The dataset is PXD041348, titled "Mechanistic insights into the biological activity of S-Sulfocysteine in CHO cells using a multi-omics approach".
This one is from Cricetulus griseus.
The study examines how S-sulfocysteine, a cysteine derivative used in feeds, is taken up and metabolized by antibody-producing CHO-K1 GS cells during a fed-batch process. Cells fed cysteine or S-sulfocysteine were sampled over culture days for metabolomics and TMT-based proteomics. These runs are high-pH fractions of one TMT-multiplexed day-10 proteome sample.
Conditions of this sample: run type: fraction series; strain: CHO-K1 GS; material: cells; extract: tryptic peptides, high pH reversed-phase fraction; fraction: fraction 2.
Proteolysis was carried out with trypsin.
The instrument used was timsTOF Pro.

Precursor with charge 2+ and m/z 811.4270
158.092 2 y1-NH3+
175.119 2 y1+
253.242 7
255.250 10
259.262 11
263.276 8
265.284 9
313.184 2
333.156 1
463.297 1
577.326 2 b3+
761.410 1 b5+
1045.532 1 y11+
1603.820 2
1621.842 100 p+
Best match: [TMTpro]-SANPSPSSSALGSR
Posterior probability: 0.60